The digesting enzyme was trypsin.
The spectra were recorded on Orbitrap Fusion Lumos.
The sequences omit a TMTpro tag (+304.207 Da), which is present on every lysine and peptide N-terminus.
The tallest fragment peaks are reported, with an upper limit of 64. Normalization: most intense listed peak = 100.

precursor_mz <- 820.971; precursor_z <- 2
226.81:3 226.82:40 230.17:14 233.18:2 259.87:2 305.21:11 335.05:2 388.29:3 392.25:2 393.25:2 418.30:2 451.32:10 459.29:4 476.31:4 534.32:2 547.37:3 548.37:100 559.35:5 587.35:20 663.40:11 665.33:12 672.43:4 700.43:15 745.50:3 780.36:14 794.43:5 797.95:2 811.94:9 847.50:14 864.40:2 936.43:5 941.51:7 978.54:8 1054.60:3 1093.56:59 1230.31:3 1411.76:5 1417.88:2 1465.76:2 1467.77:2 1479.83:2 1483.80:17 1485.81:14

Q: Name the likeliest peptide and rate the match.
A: PGQLFMDPK [99%]

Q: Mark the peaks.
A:
548.37 y2
1093.56 b7
587.35 b3
700.43 b4
847.50 b5
663.40 y3
305.21 cleaved tag
451.32 y1
978.54 b6
941.51 y5
794.43 y4
559.35 a3
672.43 a4
459.29 b2
1054.60 y6

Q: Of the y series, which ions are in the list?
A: y1, y2, y3, y4, y5 and y6.

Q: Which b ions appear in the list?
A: b2, b3, b4, b5, b6 and b7.